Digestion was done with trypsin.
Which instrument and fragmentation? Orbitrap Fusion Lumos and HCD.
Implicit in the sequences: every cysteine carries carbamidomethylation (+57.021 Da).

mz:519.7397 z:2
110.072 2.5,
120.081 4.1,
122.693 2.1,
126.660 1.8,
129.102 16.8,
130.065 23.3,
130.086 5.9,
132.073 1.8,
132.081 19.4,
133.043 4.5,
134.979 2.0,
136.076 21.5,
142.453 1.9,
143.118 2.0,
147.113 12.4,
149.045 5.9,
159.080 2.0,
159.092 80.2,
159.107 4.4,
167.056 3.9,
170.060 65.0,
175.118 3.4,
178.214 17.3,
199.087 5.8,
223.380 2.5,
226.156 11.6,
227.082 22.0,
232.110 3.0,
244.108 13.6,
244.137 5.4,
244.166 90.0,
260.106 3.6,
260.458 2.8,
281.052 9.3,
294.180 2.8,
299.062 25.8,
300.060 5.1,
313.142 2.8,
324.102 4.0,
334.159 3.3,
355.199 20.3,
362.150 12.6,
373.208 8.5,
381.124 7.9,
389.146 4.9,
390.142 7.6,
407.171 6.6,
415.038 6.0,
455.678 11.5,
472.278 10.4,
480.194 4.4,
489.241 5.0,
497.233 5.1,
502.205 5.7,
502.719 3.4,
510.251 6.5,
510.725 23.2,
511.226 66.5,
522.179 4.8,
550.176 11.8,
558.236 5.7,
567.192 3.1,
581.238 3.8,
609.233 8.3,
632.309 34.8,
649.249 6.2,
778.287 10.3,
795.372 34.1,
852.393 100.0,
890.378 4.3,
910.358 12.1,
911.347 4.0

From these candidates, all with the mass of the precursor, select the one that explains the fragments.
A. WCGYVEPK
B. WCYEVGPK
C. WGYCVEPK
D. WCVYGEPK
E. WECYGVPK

C = WGYCVEPK. b and y ions matched in the spectrum: 6 for A, 3 for B, 9 for C, 4 for D and 3 for E.

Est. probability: 0.99
Explained peaks: 852.393: y(7), 244.166: y(2), 159.092: W immonium, 511.226: precursor-NH3 2+, 632.309: y(5), 795.372: y(6), 136.076: Y immonium, 355.199: y(3)-H2O, 129.102: y(1)-H2O, 244.108: b(2), 147.113: y(1), 226.156: y(2)-H2O, 472.278: y(4), 373.208: y(3), 381.124: int(GYC), 407.171: b(3), 130.086: y(1)-NH3, 389.146: int(CVE), 133.043: C(cam) immonium, 480.194: int(GYCV), 324.102: int(YC), 260.106: int(CV), 232.110: int(CV-CO)